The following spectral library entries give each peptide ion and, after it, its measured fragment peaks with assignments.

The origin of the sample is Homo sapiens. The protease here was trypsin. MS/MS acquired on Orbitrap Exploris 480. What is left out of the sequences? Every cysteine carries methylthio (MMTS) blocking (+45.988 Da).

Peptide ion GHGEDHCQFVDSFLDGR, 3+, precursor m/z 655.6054
<peaks>
x=101.071 rel_int=70 ann=Q immonium
x=110.071 rel_int=174 ann=H immonium
x=120.080 rel_int=302 ann=F immonium
x=122.042 rel_int=121
x=133.061 rel_int=116
x=150.066 rel_int=28
x=167.093 rel_int=159 ann=a2
x=173.129 rel_int=59
x=175.119 rel_int=61 ann=y1
x=178.061 rel_int=179
x=195.087 rel_int=453 ann=b2
x=203.894 rel_int=30
x=232.141 rel_int=415 ann=y2
x=246.145 rel_int=38
x=252.109 rel_int=52 ann=b3
x=278.064 rel_int=41 ann=internal CQ
x=303.126 rel_int=124
x=317.122 rel_int=169 ann=b6²⁺
x=347.167 rel_int=73 ann=y3
x=358.636 rel_int=31
x=364.000 rel_int=36
x=377.625 rel_int=30
x=391.621 rel_int=128 ann=b7²⁺
x=400.135 rel_int=156
x=411.169 rel_int=55
x=415.666 rel_int=71
x=424.137 rel_int=57
x=427.145 rel_int=66
x=438.131 rel_int=204
x=441.653 rel_int=141
x=455.650 rel_int=706 ann=b8²⁺
x=460.253 rel_int=130 ann=y4
x=496.180 rel_int=64 ann=b5
x=497.671 rel_int=71
x=506.679 rel_int=46
x=511.667 rel_int=83
x=515.186 rel_int=317
x=529.185 rel_int=468 ann=b9²⁺
x=564.722 rel_int=73
x=588.155 rel_int=73
x=607.318 rel_int=149 ann=y5
x=622.319 rel_int=59
x=633.233 rel_int=180 ann=b6
x=636.243 rel_int=104
x=643.927 rel_int=77
x=694.354 rel_int=502 ann=y6
x=721.832 rel_int=103
x=785.861 rel_int=245
x=809.380 rel_int=999 ann=y7
x=877.388 rel_int=143
x=885.869 rel_int=272 ann=y15²⁺
x=908.444 rel_int=504 ann=y8
x=1055.513 rel_int=408 ann=y9
x=1183.595 rel_int=132
</peaks>
Match confidence: high, 99%

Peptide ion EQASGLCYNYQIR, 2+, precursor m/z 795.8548
<peaks>
x=101.071 rel_int=47 ann=Q immonium
x=102.055 rel_int=82 ann=a1
x=110.071 rel_int=35
x=129.066 rel_int=215
x=133.060 rel_int=187
x=136.075 rel_int=56 ann=Y immonium
x=147.076 rel_int=102
x=159.076 rel_int=37 ann=internal AS
x=173.055 rel_int=68
x=175.119 rel_int=137 ann=y1
x=190.082 rel_int=80
x=198.085 rel_int=30
x=212.102 rel_int=83
x=215.135 rel_int=55
x=222.086 rel_int=32
x=240.098 rel_int=411 ann=b2-H2O
x=253.192 rel_int=98
x=258.115 rel_int=294
x=283.140 rel_int=200
x=288.202 rel_int=41 ann=y2
x=291.131 rel_int=143
x=300.165 rel_int=40
x=311.136 rel_int=216 ann=b3-H2O
x=313.270 rel_int=26
x=329.142 rel_int=67 ann=b3
x=341.254 rel_int=81
x=380.154 rel_int=73
x=399.238 rel_int=30 ann=y3-NH3
x=416.260 rel_int=57 ann=y3
x=437.178 rel_int=143
x=455.187 rel_int=95 ann=b5-H2O
x=523.256 rel_int=35
x=539.293 rel_int=80
x=568.265 rel_int=41 ann=b6-H2O
x=579.327 rel_int=102 ann=y4
x=686.350 rel_int=70
x=693.363 rel_int=211 ann=y5
x=725.854 rel_int=119
x=760.376 rel_int=101
x=769.377 rel_int=293
x=834.398 rel_int=141
x=836.912 rel_int=295
x=841.898 rel_int=244
x=850.910 rel_int=790
x=856.436 rel_int=398 ann=y6
x=927.945 rel_int=259
x=936.450 rel_int=137
x=977.976 rel_int=202
x=991.972 rel_int=852
x=1005.425 rel_int=999 ann=y7
x=1048.506 rel_int=126
x=1091.495 rel_int=90
x=1118.512 rel_int=216 ann=y8
x=1162.547 rel_int=260
x=1175.532 rel_int=565 ann=y9
x=1262.569 rel_int=752 ann=y10
x=1333.599 rel_int=655 ann=y11
</peaks>
Match confidence: high, 99%

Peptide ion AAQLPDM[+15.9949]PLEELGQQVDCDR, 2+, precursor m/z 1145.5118
<peaks>
x=101.071 rel_int=400 ann=Q immonium
x=115.087 rel_int=39 ann=a2
x=129.065 rel_int=53
x=138.055 rel_int=46
x=143.081 rel_int=148 ann=b2
x=175.119 rel_int=85 ann=y1
x=200.102 rel_int=31 ann=internal AQ
x=204.087 rel_int=32
x=214.166 rel_int=36
x=220.999 rel_int=27
x=271.141 rel_int=884 ann=b3
x=314.262 rel_int=28
x=341.184 rel_int=32
x=356.230 rel_int=58 ann=a4
x=360.124 rel_int=312 ann=internal PDM[+15.9949]
x=384.225 rel_int=133 ann=b4
x=431.162 rel_int=35
x=439.144 rel_int=140 ann=y3
x=554.168 rel_int=191 ann=y4
x=570.263 rel_int=53 ann=internal PDM[+15.9949]PL
x=653.239 rel_int=106 ann=y5
x=699.304 rel_int=82 ann=internal PDM[+15.9949]PLE
x=743.345 rel_int=99 ann=b7
x=774.347 rel_int=91 ann=y13²⁺
x=781.301 rel_int=141 ann=y6
x=847.870 rel_int=81 ann=y14²⁺
x=921.908 rel_int=310 ann=y16-CH4SO²⁺
x=953.902 rel_int=684 ann=y16²⁺
x=966.378 rel_int=562 ann=y8
x=978.451 rel_int=146
x=1079.463 rel_int=312 ann=y9
x=1113.519 rel_int=290 ann=precursor-CH4SO²⁺
x=1208.517 rel_int=272 ann=y10
x=1337.555 rel_int=217 ann=y11
x=1547.687 rel_int=999 ann=y13
x=1842.822 rel_int=345
x=1906.803 rel_int=230 ann=y16
</peaks>
Match confidence: high, 99%

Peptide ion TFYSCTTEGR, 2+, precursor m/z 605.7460
<peaks>
x=101.071 rel_int=42
x=120.080 rel_int=83 ann=F immonium
x=136.075 rel_int=228 ann=Y immonium
x=177.102 rel_int=23
x=187.142 rel_int=54
x=205.097 rel_int=10
x=215.113 rel_int=12 ann=y2-NH3
x=221.128 rel_int=833 ann=a2
x=232.140 rel_int=62 ann=y2
x=249.124 rel_int=245 ann=b2
x=251.100 rel_int=28
x=283.144 rel_int=25
x=462.233 rel_int=39 ann=y4
x=563.280 rel_int=96 ann=y5
x=712.270 rel_int=249 ann=y6
x=799.307 rel_int=611 ann=y7
x=929.499 rel_int=24
x=944.356 rel_int=71 ann=y8-H2O
x=962.371 rel_int=999 ann=y8
x=993.493 rel_int=31
</peaks>
Match confidence: high, 99%

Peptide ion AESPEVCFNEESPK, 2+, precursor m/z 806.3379
<peaks>
x=112.123 rel_int=127
x=145.234 rel_int=125
x=159.728 rel_int=120
x=173.086 rel_int=338
x=185.093 rel_int=174 ann=internal SP
x=201.087 rel_int=477 ann=b2
x=227.103 rel_int=359 ann=internal PE
x=244.166 rel_int=164 ann=y2
x=314.136 rel_int=280 ann=internal ESP
x=326.171 rel_int=290 ann=internal PEV
x=516.141 rel_int=155
x=538.049 rel_int=145
x=662.781 rel_int=472 ann=y11²⁺
x=675.359 rel_int=415
x=703.325 rel_int=180 ann=y6
x=843.099 rel_int=156
x=850.403 rel_int=283
x=999.375 rel_int=999
x=1098.459 rel_int=891 ann=y9
x=1324.550 rel_int=330 ann=y11
</peaks>
Match confidence: high, 99%